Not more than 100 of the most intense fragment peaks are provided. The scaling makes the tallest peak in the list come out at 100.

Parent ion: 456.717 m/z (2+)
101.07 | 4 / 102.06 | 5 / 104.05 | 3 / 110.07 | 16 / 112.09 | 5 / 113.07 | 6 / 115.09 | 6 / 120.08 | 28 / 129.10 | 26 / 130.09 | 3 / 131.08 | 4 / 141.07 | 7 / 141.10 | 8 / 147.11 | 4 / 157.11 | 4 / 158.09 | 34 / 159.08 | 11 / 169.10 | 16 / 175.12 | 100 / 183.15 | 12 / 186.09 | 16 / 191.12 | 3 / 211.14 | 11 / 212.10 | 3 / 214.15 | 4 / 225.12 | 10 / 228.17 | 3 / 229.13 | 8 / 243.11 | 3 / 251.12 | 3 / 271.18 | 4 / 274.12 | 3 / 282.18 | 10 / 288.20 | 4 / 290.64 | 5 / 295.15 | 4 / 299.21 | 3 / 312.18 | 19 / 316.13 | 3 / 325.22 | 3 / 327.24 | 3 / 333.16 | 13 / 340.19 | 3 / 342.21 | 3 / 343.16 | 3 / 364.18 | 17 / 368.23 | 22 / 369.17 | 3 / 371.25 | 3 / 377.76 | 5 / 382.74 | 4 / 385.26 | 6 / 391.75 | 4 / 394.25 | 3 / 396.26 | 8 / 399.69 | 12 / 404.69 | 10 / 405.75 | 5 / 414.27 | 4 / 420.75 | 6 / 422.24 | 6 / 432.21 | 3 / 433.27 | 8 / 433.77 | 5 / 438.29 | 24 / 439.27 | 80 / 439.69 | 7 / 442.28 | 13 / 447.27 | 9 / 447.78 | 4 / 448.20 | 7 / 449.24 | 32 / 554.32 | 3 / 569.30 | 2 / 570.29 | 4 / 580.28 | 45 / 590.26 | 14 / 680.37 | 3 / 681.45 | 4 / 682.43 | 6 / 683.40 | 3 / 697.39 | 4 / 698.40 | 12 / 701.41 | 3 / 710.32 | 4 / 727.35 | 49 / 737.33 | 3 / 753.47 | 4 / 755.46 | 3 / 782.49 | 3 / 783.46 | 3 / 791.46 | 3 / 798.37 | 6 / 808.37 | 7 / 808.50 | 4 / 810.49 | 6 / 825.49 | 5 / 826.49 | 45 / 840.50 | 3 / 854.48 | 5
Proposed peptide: NAFMHHR
Match probability: 0.99
Modifications: none
Molecular formula: C39H57N15O9S
Calculated monoisotopic mass: 911.4184 Da
Bond coverage: 6 of 6
Source protein: ATPase associated with various cellular activities AAA_3 (Amuc_1781, B2UMP3)
Taxon: Akkermansia muciniphila
Specificity: one end was not made by the enzyme
Residues whose order the peaks leave open: none
Peak labels:
- y1, 175.12
- y5, 727.35
- y4, 580.28
- a2, 158.09
- y3, 449.24
- imm. F, 120.08
- y2, 312.18
- y5²⁺, 364.18
- imm. H, 110.07
- b2, 186.09
- b3, 333.16
- y6²⁺, 399.69
- parent-NH3²⁺, 448.20
- imm. R-NH3, 112.09
- y4²⁺, 290.64
- y5-NH3, 710.32
- y2-NH3, 295.15
- y1-H2O, 157.11
- b3-NH3, 316.13
- imm. M, 104.05
- y3-NH3, 432.21

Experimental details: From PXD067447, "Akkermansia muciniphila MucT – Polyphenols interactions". The material is from Akkermansia muciniphila ATCC BAA-835. Conditions of this sample: strain: MucT (ATCC BAA-835); material: cells; medium: basal medium; treatment: vehicle control; time: 12 h. The digesting enzyme was trypsin. MS2 spectra: HCD, acquired on Orbitrap Exploris 480.